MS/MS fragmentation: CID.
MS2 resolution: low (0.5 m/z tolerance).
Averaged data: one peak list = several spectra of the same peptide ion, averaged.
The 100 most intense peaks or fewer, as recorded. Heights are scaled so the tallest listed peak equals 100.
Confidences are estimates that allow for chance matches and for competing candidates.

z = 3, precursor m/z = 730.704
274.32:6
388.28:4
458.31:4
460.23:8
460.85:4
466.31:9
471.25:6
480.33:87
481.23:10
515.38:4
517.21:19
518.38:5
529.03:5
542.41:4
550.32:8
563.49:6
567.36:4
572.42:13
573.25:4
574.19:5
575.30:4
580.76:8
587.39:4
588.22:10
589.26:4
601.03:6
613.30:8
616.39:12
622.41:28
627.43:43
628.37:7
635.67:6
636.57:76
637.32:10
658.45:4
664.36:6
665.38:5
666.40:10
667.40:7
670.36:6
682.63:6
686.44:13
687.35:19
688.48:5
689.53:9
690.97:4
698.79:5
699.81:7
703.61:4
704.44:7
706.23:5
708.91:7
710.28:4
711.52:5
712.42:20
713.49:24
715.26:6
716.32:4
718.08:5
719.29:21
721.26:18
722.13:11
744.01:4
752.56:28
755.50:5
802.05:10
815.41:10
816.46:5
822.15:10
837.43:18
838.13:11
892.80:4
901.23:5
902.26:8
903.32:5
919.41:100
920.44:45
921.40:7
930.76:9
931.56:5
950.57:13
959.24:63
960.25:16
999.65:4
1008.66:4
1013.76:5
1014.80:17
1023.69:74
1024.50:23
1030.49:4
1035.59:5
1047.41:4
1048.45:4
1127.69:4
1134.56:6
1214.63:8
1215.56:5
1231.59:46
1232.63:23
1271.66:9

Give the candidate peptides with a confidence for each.
(itraq4)-EGGEAVK(itraq4)PSQPSANSSNSR
Match confidence: confident, 99%

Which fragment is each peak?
{"919.41": "y9", "480.33": "b7^2+", "636.57": "b10^2+", "959.24": "y18^2+", "1231.59": "y12", "920.44": "y9 13C", "627.43": "b10-H2O^2+", "752.56": "y13^2+", "1232.63": "y12 13C", "517.21": "b4", "687.35": "b6", "837.43": "y15^2+", "572.42": "b9^2+", "616.39": "y12^2+", "588.22": "b5", "802.05": "y14^2+", "1271.66": "b10", "930.76": "y17^2+", "902.26": "y16^2+", "460.23": "y9^2+", "550.32": "y5", "664.36": "y6", "1134.56": "y11", "688.48": "b6 13C", "518.38": "b4 13C", "589.26": "b5 13C", "388.28": "b3", "1047.41": "y10", "1008.66": "b18^2+"}

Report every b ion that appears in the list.
b3, b4, b5, b6, b7, b9, b10 and b18.

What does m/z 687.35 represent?
The annotation at m/z 687.35 is b6, which stands for the first 6 residues (EGGEAV), charge 1+.

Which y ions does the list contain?
y5, y6, y9, y10, y11, y12, y13, y14, y15, y16, y17 and y18.

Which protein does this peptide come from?
Translation initiation factor IF-2, chloroplastic (At1g17220, Q9SHI1), residues 170 to 188.